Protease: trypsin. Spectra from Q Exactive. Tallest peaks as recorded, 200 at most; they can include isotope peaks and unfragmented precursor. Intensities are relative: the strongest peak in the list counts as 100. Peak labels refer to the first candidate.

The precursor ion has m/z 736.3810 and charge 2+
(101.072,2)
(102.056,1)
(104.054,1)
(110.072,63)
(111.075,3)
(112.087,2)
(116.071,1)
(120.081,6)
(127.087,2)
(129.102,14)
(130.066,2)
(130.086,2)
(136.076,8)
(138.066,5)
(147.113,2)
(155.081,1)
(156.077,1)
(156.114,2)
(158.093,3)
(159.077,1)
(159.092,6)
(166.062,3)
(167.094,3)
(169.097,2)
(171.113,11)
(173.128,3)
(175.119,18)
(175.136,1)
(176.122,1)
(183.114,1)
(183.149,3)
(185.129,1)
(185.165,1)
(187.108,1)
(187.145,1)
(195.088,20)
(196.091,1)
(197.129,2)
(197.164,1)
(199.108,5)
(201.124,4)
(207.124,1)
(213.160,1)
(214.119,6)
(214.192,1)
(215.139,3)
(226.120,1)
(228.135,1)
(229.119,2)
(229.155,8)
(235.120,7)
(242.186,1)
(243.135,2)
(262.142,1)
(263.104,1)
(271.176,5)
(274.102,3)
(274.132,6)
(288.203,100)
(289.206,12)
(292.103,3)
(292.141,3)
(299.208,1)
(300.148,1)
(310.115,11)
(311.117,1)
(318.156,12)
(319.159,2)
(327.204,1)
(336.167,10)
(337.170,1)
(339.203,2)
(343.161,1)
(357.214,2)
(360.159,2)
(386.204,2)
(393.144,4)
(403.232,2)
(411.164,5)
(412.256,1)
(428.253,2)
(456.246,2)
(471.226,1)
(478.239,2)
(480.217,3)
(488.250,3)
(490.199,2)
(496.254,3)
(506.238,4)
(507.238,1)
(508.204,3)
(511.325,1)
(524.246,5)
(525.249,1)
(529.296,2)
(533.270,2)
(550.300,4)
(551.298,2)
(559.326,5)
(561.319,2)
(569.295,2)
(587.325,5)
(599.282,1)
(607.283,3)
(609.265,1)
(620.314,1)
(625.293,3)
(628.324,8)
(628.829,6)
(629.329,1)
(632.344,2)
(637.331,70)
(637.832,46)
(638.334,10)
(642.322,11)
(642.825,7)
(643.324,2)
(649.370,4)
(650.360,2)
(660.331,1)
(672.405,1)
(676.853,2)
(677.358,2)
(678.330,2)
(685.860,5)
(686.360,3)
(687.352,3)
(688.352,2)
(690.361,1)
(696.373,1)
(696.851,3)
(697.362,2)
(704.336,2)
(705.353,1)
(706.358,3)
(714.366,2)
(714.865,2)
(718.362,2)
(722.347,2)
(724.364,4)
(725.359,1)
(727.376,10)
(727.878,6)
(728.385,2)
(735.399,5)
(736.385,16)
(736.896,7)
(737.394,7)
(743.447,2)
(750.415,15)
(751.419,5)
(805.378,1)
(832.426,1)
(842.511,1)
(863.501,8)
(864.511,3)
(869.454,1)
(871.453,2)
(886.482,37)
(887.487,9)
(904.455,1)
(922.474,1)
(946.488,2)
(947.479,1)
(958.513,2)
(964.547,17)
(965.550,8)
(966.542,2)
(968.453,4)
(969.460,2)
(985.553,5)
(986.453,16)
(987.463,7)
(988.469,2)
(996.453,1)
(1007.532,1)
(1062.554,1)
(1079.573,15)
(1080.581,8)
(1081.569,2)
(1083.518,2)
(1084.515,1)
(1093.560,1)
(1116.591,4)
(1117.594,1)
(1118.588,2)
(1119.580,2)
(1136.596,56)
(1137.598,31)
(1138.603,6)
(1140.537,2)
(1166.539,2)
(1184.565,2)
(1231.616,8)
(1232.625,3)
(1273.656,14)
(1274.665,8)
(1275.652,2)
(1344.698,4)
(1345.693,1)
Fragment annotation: 110.072 imm(H), 111.075 imm(H)+i, 112.087 imm(R-NH3), 120.081 imm(F), 158.093 y1-NH3, 167.094 int HG-CO, 171.113 a2, 173.128 int TV-CO, 175.119 y1, 176.122 y1+i, 183.114 int TV-H2O, 187.145 int TI-CO, 195.088 int HG, 196.091 int HG+i, 197.129 int TI-H2O, 199.108 b2, 201.124 int TV, 207.124 int PH-CO, 215.139 int TI, 229.119 int DL, 235.120 int PH, 263.104 int FD, 271.176 y2-NH3, 274.102 int GDT, 288.203 y2, 289.206 y2+i, 292.141 int PHG, 310.115 int HGD, 311.117 int HGD+i, 318.156 b3-H2O, 319.159 b3-H2O+i, 336.167 b3, 337.170 b3+i, 386.204 y3-NH3, 403.232 y3, 411.164 int HGDT, 533.270 y4-NH3, 550.300 y4, 609.265 b6, 628.324 y11-H2O^2, 628.829 y11-H2O^2+i, 629.329 y11-H2O^2+2i, 632.344 y5-NH3, 637.331 y11^2, 637.832 y11^2+i, 638.334 y11^2+2i, 649.370 y5, 676.853 y12-H2O^2, 677.358 y12-H2O^2+i, 685.860 y12^2, 686.360 y12^2+i, 704.336 b7-H2O, 722.347 b7, 727.376 precursor-H2O^2, 727.878 precursor-H2O^2+i, 728.385 precursor-H2O^2+2i, 736.385 precursor^2, 750.415 y6, 751.419 y6+i, 805.378 b8-H2O, 863.501 y7, 864.511 y7+i, 904.455 b9-H2O, 964.547 y8, 965.550 y8+i, 1062.554 y9-NH3, 1079.573 y9, 1080.581 y9+i, 1118.588 y10-H2O, 1136.596 y10, 1137.598 y10+i, 1138.603 y10+2i, 1166.539 b11-H2O, 1184.565 b11, 1273.656 y11, 1274.665 y11+i
Leading candidate: TPHGDTITVFDLR 0.99
Mods: none
Formula: C65H102N18O21
Theoretical neutral mass: 1470.7467 Da
Error: +0.5 ppm
Explained intensity: 67%
Residues the ladder does not order: none